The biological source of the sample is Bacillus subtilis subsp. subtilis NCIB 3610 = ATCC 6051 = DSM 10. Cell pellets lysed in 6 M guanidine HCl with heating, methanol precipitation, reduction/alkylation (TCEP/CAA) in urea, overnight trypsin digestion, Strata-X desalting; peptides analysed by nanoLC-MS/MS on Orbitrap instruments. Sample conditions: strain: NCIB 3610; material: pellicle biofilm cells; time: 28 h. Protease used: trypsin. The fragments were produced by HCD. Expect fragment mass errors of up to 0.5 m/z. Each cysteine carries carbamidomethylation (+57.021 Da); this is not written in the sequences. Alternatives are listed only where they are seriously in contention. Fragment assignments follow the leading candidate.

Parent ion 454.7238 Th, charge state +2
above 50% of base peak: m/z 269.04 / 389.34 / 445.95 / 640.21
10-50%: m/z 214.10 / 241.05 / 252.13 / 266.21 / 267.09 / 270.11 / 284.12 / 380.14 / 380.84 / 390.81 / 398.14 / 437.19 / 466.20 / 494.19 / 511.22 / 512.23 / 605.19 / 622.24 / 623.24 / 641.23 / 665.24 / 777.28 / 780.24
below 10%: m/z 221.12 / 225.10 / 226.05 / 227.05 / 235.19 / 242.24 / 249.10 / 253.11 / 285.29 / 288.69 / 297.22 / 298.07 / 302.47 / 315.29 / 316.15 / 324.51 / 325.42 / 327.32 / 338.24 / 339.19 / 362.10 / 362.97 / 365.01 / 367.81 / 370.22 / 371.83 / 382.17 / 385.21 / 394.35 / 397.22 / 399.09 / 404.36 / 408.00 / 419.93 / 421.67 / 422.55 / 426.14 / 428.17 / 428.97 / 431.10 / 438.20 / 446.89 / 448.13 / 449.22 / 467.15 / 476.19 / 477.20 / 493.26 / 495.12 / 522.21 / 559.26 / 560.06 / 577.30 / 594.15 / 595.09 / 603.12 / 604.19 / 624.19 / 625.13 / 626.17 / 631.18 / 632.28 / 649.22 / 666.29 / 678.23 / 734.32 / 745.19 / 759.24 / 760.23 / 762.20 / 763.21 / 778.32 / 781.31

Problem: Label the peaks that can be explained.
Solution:
269.04: b2
389.34: y6^2
445.95: parent-H2O^2
640.21: y5
398.14: b3 or y3
380.14: y3-H2O or b3-H2O
622.24: y5-H2O
241.05: a2
511.22: y4
777.28: y6
641.23: y5 iso1
284.12: y2
267.09: y2-NH3
625.13: b5
762.20: b6
778.32: y6 iso1
626.17: b5 iso1

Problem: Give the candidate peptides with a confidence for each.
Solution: MHELNHK, high

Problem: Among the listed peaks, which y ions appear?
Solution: y2, y4, y5 and y6.

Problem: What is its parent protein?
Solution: N-acetyl-S-(2-succino)cysteine monooxygenase (scmK, P54950), residues 187 to 193.

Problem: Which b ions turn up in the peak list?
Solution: b2, b5 and b6.